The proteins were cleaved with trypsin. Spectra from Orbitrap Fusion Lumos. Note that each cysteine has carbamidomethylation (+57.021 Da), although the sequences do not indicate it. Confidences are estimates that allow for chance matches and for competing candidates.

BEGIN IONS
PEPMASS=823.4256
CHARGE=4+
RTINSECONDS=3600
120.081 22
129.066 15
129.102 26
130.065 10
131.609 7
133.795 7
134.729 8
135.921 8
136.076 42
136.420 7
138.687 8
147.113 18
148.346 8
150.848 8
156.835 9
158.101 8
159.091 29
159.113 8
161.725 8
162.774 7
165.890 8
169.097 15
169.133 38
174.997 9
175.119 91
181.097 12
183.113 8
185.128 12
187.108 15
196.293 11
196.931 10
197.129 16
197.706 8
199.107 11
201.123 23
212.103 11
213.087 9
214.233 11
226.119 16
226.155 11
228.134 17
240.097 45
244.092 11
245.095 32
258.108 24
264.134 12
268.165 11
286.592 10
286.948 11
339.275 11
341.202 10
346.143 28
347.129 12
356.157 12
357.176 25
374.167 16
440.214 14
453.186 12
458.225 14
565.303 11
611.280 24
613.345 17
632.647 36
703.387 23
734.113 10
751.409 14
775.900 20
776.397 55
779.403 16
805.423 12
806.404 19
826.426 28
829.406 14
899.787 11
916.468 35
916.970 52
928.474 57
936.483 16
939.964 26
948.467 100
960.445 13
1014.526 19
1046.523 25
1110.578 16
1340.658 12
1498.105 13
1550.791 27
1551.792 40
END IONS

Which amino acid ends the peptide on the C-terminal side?
R, arginine.

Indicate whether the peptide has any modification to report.
Yes, it has acetylation on the N-terminus and oxidation on M15.

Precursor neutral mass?
Evaluating 4 × (m/z − 1.00728) gives 3289.673 Da.

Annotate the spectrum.
y1+ 175.119, y4+ 613.345, y6+ 936.483, y9+ 1340.658, y11+ 1550.791, y11++ 775.900, y12++ 826.426, y14++ 948.467, y14+++ 632.647, y16++ 1046.523, b2+ 258.108, b3+ 357.176, b4+ 458.225, b7+ 829.406, b8+ 928.474, y14-CH4SO++ 916.468, y16-CH4SO++ 1014.526, b2-H2O+ 240.097, b4-H2O+ 440.214, b10-H2O+ 1110.578, AP internal 169.097, PV-CO internal 169.133, TP-H2O internal 181.097, VT-H2O internal 183.113, PV internal 197.129, TP internal 199.107, VT internal 201.123, QV internal 228.134, EN internal 244.092, PM[+15.9949] internal 245.095, APV internal 268.165, PM[+15.9949]T internal 346.143, immonium F 120.081, immonium Y 136.076, immonium W 159.091, y14-CH4SO++ M+1 916.970, y11+ M+1 1551.792

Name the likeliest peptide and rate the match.
[+42.0106]-SQVTENKVISAPVPM[+15.9949]TPLQEFWHYFKR (prob. 99%)

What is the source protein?
Dipeptide transport system permease protein DppC (dppC, P0AEG3), residues 2 to 28.